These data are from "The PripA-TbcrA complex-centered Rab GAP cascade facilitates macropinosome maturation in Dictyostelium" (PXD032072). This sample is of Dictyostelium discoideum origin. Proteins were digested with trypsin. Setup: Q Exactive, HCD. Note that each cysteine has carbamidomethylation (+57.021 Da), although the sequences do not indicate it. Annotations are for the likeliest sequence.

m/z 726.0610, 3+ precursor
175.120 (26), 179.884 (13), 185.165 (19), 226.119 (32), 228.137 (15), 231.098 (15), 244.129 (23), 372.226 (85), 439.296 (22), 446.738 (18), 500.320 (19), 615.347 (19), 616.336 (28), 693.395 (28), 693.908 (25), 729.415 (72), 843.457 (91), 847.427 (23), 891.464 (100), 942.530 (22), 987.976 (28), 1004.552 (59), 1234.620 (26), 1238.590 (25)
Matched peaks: 372.226 y3+ +PQK, 500.320 y4+ +K, 615.347 y5+ +D, 891.464 y7+ +FE, 1004.552 y8+ +I, 1234.620 y10+ +TE, 616.336 b6+, 729.415 b7+ +L, 843.457 b8+ +N, 942.530 b9+ +V, 226.119 int(PQ), 228.137 int(LN), 231.098 int(TE), 244.129 int(DK)
Call: KSTGEILNVTEIFEDKPQK
Match confidence: 0.99
Alternatives: none
Monoisotopic mass: 2175.1423 Da
Protein: Large ribosomal subunit protein eL20 (rpl18a, Q54MK8)
Location: 52-70
Organism: Dictyostelium discoideum
Measured neutral mass: 2175.161 Da
Order not shown by the fragments: K1-I6, T10-E11, F13-E14, P17-K19